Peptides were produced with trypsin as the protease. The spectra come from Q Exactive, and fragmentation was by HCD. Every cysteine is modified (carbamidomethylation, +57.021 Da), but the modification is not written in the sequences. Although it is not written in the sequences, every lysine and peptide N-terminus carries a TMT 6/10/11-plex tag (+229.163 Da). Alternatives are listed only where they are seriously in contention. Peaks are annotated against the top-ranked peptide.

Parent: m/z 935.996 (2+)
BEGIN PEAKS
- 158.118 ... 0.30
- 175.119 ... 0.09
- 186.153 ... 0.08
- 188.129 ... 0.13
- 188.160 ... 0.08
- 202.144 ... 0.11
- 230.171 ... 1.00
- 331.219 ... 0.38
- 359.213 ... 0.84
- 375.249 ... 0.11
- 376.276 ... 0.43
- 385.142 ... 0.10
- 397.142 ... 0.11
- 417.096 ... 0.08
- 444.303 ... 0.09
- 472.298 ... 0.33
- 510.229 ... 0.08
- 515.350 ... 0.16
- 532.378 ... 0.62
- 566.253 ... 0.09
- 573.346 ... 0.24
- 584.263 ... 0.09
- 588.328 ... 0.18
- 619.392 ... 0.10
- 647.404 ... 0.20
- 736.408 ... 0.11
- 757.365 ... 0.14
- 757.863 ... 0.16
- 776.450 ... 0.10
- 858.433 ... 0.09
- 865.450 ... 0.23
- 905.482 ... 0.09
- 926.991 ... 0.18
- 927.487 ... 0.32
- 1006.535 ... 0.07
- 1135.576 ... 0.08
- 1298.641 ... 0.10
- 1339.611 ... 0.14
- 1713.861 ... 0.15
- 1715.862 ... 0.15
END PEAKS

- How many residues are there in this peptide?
  Length: 11 residues.

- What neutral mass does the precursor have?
  1869.977 Da; that is (m/z − 1.00728) times 2.

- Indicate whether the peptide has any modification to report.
  Yes, the peptide carries deamidation on Q5.

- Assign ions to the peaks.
  376.28 [y1]; 532.38 [y2]; 647.40 [y3]; 776.45 [y4]; 905.48 [y5]; 1006.54 [y6]; 1135.58 [y7]; 1298.64 [y8]; 359.21 [b1]; 472.30 [b2]; 573.35 [b3]; 736.41 [b4]; 865.45 [b5]; 1339.61 [b9]; 515.35 [y2-NH3]; 331.22 [a1]; 444.30 [a2]; 926.99 [parent-H2O++]; 927.49 [parent-NH3++]; 230.17 [tag ion]

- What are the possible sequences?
  * ELTYQ[Deamidated]TEEDRK (0.99)

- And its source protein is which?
  Myosin-2 (Myh2, G3UW82), residues 1856 to 1866 (shared; other genes: 5).

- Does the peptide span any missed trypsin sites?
  Missed after R10; count 1.